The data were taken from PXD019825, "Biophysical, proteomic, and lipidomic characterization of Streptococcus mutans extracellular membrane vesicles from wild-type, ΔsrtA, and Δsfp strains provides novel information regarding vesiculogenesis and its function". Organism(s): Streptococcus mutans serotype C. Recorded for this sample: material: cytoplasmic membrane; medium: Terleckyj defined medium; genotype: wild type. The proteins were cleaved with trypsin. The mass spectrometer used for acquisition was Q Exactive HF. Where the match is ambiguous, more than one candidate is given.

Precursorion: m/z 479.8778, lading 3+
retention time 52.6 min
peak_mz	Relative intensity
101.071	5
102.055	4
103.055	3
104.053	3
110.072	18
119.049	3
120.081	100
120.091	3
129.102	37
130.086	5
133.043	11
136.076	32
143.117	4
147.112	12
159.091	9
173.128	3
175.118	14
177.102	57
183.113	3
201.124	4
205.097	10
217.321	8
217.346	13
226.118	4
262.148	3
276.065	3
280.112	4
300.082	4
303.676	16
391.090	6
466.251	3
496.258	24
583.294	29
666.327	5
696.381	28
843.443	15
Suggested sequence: GFDDC[Carbamidomethyl]FLSPHSR
Probability correct: 99%
Molecular formula: C62H88N18O20S; Calculated mass: 1436.6143 Da; Bonds covered: 7 of 11
Peak identities:
mz,ion
110.072,imm(H)
120.081,imm(F)
133.043,imm(C(cam))
173.128,LS-CO internal
175.118,y1
177.102,a2
183.113,LS-H2O internal
201.124,LS internal
205.097,b2
262.148,y2
276.065,DC[Carbamidomethyl] internal
391.090,DDC[Carbamidomethyl] internal
496.258,y4
583.294,y5
696.381,y6
843.443,y7